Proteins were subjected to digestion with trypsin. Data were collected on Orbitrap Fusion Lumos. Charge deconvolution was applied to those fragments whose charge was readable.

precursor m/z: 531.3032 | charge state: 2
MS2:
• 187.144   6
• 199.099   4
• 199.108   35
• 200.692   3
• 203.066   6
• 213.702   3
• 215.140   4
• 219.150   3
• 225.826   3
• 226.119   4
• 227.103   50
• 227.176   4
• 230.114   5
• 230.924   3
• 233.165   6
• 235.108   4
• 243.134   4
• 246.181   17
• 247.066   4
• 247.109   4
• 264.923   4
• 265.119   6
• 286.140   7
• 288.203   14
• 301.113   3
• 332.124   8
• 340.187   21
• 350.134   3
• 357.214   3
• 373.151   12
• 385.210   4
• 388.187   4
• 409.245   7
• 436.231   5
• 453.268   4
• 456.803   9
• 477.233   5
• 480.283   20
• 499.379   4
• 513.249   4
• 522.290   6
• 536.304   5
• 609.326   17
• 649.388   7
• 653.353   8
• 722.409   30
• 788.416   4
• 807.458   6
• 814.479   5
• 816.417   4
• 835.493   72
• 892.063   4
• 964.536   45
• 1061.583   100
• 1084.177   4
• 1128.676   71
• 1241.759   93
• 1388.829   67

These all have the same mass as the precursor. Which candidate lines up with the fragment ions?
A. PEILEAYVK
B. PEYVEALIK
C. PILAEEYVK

PEILEAYVK, listed as A. b and y ions matched in the spectrum: 12 for A, 3 for B and 5 for C.

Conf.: 90%
Fragment assignments: y2 (246.18) | y3 (409.25) | y4 (480.28) | y5 (609.33) | y6 (722.41) | y7 (835.49) | y8 (964.54) | b2 (227.10) | b3 (340.19) | b4 (453.27) | b6 (653.35) | b7 (816.42) | a2 (199.11) | a7 (788.42) | prec-H2O²⁺ (522.29) | prec (1061.58) | internal LEAY (477.23)